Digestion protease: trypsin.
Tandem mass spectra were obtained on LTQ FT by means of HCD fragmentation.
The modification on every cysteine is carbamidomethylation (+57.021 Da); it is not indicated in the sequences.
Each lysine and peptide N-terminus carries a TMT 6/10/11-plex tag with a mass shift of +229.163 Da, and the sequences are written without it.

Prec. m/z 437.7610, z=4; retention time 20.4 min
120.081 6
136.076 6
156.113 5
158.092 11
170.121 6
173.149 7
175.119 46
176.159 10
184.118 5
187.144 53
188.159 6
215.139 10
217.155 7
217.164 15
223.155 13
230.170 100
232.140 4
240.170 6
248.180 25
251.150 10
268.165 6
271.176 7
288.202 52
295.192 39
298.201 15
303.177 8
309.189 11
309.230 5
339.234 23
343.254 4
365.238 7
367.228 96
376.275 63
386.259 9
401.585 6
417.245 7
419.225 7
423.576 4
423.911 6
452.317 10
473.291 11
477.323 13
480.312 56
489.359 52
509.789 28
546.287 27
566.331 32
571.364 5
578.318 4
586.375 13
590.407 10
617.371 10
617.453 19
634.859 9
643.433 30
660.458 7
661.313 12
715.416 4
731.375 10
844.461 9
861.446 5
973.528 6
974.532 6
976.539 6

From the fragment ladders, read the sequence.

Precursor: m/z 437.7610; charge: 4+; neutral mass: 1747.015 Da.

y series (read from the C-terminus; start 19.018, water plus a proton):
y1 175.119: +156.101 = R
y2 288.202: +113.083 = L/I
y3 417.245: +129.043 = E
y4 546.287: +129.042 = E
y5 661.313: +115.026 = D
What is left from the last y ion to MH+: 1086.71 = a gap (residues unknown)

Series: b; read from: N-terminus; start: a proton (1.007):
b1 367.228: +366.221 = H with the terminal +229.16
b2 480.312: +113.084 = L/I
b3 617.371: +137.059 = H

Given the precursor mass, the b ion at 617.371 and the y ion at 661.313 break bonds that are 470.35 apart: possibly K(+229.16) + L/I

Sequence with mass gaps: HLH[gap 470.35]DEELR. L stands for leucine or isoleucine, which have the same mass.

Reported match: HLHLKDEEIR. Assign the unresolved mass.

- LK(+229.16): calculated 470.342, observed 470.35
The peptide's calculated mass is 1747.015 Da.

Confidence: confident, 99%
Peak identities:
mz,ion
158.092,y1-NH3+
175.119,y1+
184.118,b1++
223.155,int(LH-CO)
230.170,tag ion
251.150,int(LH)
271.176,y2-NH3+
288.202,y2+
309.189,b3++
339.234,a1+
367.228,b1+
401.585,b6+++
417.245,y3+
423.576,y8+++
423.911,y8+++ iso1
452.317,a2+
473.291,int(KD)
480.312,b2+
509.789,y6++
546.287,y4+
566.331,y7++
586.375,int(LKD)
617.371,b3+
634.859,y8++
661.313,y5+
715.416,int(LKDE)
731.375,int(KDEE)